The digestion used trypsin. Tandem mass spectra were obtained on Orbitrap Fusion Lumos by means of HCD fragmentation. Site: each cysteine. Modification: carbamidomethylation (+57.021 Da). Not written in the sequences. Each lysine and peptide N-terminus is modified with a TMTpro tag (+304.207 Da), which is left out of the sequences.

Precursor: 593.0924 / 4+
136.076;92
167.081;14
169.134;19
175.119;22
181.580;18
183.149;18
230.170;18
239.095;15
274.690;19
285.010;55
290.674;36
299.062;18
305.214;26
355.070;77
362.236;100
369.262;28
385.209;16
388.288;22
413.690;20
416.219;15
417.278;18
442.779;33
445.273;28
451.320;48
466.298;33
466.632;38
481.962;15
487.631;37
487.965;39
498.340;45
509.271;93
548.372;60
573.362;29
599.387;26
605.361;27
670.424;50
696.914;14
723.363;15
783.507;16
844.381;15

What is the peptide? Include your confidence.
{"KM(ox)PLDLS(ph)PLATPIIR": "99%"}

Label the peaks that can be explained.
y6	670.424
y4	498.340
b2^2	442.779
b1^2	369.262
b5^2	605.361
intact tag	305.214
y5	599.387
y1	175.119
y7	783.507

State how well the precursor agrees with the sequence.
We calculate m/z 593.0935, so the error is -1.9 ppm.

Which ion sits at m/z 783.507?
What appears at m/z 783.507 is y7, namely the last 7 residues (LATPIIR), charge 1+.

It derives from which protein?
Cyclic AMP-dependent transcription factor ATF-2 (ATF2, P15336), residues 106 to 120.

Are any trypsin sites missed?
No cut occurred after K1, so the count is 1.